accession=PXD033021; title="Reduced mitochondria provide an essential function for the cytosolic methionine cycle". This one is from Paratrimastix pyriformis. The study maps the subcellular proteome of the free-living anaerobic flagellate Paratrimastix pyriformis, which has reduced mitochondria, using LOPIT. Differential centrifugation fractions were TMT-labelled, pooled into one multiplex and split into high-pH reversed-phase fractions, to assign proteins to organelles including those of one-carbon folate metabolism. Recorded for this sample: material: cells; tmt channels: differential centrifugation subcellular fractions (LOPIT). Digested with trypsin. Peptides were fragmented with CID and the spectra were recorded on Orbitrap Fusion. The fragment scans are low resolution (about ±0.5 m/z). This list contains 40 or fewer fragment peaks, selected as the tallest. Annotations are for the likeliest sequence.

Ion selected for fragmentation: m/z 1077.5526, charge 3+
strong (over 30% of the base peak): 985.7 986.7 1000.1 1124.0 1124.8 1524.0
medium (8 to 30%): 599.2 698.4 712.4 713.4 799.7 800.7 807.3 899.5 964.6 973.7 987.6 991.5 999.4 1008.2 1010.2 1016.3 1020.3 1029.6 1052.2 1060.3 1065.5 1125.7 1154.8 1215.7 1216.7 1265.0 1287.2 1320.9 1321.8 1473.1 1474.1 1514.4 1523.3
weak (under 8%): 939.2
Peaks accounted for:
985.7,y10
1215.7,y12 +MV
712.4,b5
1154.8,b9
1124.0,b20^2+
1320.9,b24^2+
1523.3,b28^2+
Call: [+229.1629]-GAQLINAEQGGGQC[+57.0215]TETAMVPAILFGVTPA (0.60); none of these (0.40)
Precursor neutral mass: 3229.636 Da